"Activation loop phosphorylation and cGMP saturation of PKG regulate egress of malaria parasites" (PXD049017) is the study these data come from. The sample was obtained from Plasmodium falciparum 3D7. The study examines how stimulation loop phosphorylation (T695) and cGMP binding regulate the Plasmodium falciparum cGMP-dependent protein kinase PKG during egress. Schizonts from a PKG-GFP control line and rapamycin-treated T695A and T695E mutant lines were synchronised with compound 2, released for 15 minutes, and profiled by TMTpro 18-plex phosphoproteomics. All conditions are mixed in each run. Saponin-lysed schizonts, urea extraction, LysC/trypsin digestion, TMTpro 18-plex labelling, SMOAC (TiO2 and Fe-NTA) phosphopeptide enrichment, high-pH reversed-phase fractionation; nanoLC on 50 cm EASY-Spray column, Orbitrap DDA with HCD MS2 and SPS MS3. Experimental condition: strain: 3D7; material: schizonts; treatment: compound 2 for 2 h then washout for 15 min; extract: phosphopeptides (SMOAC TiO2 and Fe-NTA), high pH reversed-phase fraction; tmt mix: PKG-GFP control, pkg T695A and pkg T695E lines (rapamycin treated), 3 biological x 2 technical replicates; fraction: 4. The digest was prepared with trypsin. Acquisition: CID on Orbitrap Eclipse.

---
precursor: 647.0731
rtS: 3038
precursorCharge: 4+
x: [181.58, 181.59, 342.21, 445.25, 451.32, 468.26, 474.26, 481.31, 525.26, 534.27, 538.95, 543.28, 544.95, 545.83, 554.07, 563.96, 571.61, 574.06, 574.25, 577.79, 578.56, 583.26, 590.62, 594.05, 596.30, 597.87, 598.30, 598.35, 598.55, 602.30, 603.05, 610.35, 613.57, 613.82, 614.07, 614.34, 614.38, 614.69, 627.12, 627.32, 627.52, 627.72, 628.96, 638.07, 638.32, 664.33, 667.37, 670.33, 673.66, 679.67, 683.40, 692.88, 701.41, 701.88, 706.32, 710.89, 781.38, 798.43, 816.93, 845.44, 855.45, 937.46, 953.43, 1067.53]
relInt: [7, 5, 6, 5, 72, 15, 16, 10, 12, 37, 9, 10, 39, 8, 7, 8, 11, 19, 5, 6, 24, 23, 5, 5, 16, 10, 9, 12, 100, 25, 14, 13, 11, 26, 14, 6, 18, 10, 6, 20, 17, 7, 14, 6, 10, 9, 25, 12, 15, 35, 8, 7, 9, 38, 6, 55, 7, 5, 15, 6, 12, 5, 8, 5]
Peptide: (+304.21)-SK(+304.21)HEENSPDGDS(+79.97)YK(+304.21) (near certain)
Molecular formula: C89[13C]21H173N22[15N]6O40P; Monoisotopic mass: 2584.2628 Da; Precursor mass error: +0.2 ppm; Intensity explained: 47%; Protein's organism: Plasmodium falciparum; Observed mass: 2584.263 Da; Residues whose order the peaks leave open: S1-H3, P8-D9
Assigned peaks: 342.21 -> y3-H3PO4++; 445.25 -> b6+++; 451.32 -> y1; 474.26 -> b7+++; 481.31 -> b3++; 534.27 -> y7-H3PO4++; 544.95 -> b9+++; 545.83 -> b4++; 563.96 -> b10+++; 574.25 -> y7-H2O++; 577.79 -> y8-H3PO4++; 583.26 -> y7++; 602.30 -> b11+++; 610.35 -> b5++; 614.38 -> y2; 667.37 -> b6++; 683.40 -> y3-H3PO4; 701.88 -> b7-H2O++; 710.89 -> b7++; 781.38 -> y3; 798.43 -> y4-H3PO4; 816.93 -> b9++; 845.44 -> b10++; 855.45 -> y5-H3PO4; 937.46 -> b12-H3PO4++; 953.43 -> y5; 1067.53 -> y7-H3PO4